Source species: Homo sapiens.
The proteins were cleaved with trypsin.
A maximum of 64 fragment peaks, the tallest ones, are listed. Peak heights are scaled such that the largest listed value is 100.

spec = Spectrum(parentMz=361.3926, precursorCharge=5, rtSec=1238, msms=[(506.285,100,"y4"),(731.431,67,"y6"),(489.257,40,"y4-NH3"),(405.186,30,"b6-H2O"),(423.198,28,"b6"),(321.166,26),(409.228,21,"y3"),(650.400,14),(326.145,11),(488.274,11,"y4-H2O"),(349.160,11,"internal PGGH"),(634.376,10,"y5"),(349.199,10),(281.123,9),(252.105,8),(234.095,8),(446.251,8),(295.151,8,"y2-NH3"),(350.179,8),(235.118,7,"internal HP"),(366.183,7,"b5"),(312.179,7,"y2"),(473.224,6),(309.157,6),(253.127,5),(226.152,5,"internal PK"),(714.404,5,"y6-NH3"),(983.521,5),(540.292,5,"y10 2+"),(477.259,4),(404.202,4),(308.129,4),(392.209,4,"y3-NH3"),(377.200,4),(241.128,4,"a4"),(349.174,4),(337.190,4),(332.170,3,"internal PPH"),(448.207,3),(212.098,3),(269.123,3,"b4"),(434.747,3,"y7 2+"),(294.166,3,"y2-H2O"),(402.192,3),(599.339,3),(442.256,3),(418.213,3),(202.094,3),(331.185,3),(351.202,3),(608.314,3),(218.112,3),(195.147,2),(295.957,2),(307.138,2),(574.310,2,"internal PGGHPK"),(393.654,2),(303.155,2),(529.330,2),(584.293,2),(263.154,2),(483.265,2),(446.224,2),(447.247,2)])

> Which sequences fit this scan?
PGGGPGLSTPGGHPKPPHR
Chance of being right: 0.99
Other candidates: none close

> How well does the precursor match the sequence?
Theoretical m/z = 361.3940, thus error = -3.9 ppm.